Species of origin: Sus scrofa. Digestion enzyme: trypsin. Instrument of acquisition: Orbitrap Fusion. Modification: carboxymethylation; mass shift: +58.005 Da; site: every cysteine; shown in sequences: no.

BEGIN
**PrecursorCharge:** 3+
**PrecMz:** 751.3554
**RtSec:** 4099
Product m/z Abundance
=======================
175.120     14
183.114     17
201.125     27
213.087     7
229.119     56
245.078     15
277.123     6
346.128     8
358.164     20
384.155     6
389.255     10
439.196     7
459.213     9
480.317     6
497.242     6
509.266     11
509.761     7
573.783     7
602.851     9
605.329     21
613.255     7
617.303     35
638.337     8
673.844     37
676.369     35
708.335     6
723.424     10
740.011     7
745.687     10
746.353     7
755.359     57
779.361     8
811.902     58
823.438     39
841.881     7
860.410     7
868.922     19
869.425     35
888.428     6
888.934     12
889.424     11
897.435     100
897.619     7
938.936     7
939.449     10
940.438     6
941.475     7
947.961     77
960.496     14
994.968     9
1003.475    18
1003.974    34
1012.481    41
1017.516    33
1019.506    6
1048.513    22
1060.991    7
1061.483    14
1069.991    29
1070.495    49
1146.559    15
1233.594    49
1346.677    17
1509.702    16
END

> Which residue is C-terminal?
Arginine, symbol R.

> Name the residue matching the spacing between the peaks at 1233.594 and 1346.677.
Taking the difference yields 113.083, in agreement with leucine or isoleucine (L/I), residue mass 113.084.

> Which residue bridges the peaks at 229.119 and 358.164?
The spacing of 129.045 matches glutamate (E), whose residue mass is 129.043.

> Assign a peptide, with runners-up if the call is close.
LDETGNLM[Dioxidation]ISEGHFASETIR
Confidence in the match: strong

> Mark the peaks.
175.12 = y1+; 389.26 = y3+; 605.33 = y5+; 676.37 = y6+; 823.44 = y7+; 960.50 = y8+; 1017.52 = y9+; 509.27 = y9++; 1146.56 = y10+; 573.78 = y10++; 1233.59 = y11+; 617.30 = y11++; 1346.68 = y12+; 673.84 = y12++; 1509.70 = y13+; 755.36 = y13++; 811.90 = y14++; 868.92 = y15++; 897.44 = y16++; 947.96 = y17++; 1012.48 = y18++; 1069.99 = y19++; 229.12 = b2+; 358.16 = b3+; 459.21 = b4+; 746.35 = y13-H2O++; 860.41 = y15-NH3++; 888.43 = y16-H2O++; 888.93 = y16-NH3++; 939.45 = y17-NH3++; 1003.48 = y18-H2O++; 1003.97 = y18-NH3++; 1060.99 = y19-H2O++; 1061.48 = y19-NH3++; 613.26 = b6-NH3+; 201.13 = a2+; 745.69 = precursor-NH3+++; 245.08 = internal DE; 277.12 = internal LM[Dioxidation]; 346.13 = internal DET; 869.43 = y15++ 13C; 1070.50 = y19++ 13C

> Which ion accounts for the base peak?
For m/z 897.435, the assignment is y16++: the last 16 residues (GNLMISEGHFASETIR), charge 2+.

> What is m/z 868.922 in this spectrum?
At m/z 868.922: y15++, corresponding to the last 15 residues (NLMISEGHFASETIR), charge 2+.

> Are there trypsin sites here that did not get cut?
The peptide contains none.

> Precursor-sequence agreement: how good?
A theoretical m/z of 751.3548 puts the error at +0.8 ppm.